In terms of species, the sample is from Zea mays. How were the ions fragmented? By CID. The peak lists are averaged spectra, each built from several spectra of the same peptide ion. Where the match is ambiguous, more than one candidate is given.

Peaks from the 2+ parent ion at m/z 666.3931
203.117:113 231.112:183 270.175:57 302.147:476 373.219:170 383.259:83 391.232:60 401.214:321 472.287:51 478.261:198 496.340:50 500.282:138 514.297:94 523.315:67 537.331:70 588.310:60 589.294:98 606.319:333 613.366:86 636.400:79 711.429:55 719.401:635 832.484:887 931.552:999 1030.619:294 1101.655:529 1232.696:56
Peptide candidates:
- VMAVVIIQSIMK [99%]
Chemical formula: C60H110N14O15S2 | Monoisotopic mass: 1330.7717 Da | Bonds covered: 9 of 11 | Order not shown by the fragments: I10-K12
Peaks accounted for:
203.117 113 a2
231.112 183 b2
270.175 57 int(AVV)
302.147 476 b3
373.219 170 y3-H2O
383.259 83 int(AVVI)
391.232 60 y3
401.214 321 b4
472.287 51 a5
478.261 198 y4
496.340 50 none
500.282 138 b5
514.297 94 none
523.315 67 none
537.331 70 none
588.310 60 y5-H2O
589.294 98 y5-NH3
606.319 333 y5
613.366 86 b6
636.400 79 none
711.429 55 none
719.401 635 y6
832.484 887 y7
931.552 999 y8
1030.619 294 y9
1101.655 529 y10
1232.696 56 y11